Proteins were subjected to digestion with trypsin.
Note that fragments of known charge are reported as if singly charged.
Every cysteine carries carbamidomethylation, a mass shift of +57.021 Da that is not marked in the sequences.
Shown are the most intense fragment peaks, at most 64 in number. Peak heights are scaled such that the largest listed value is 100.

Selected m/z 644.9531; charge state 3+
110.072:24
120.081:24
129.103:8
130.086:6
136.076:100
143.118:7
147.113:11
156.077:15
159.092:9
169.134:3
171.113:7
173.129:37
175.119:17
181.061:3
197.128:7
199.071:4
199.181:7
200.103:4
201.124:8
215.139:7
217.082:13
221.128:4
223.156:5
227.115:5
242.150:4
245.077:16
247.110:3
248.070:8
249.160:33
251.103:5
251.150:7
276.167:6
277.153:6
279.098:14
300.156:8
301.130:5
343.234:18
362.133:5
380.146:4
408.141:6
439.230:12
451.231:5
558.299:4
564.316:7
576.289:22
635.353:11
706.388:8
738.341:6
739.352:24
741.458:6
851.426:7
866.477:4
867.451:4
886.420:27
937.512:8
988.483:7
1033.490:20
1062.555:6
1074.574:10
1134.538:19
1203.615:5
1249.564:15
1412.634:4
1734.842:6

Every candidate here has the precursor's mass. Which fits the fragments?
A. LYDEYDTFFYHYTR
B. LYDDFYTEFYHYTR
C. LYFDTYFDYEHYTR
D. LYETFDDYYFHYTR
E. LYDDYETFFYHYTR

A (LYDEYDTFFYHYTR).

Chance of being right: 99%
Peaks accounted for:
* 136.076 = Y immonium
* 249.160 = a(2)
* 886.420 = y(6)
* 120.081 = F immonium
* 110.072 = H immonium
* 739.352 = y(5)
* 576.289 = y(4)
* 1033.490 = y(7)
* 1134.538 = y(8)
* 175.119 = y(1)
* 245.077 = internal-DE
* 1249.564 = y(9)
* 279.098 = internal-YD
* 217.082 = internal-DT
* 439.230 = y(3)
* 408.141 = internal-YDE
* 276.167 = y(2)
* 277.153 = b(2)
* 251.103 = internal-YD-CO
* 362.133 = internal-YDT-H2O
* 301.130 = internal-YH
* 380.146 = internal-YDT
* 199.071 = internal-DT-H2O
* 1412.634 = y(10)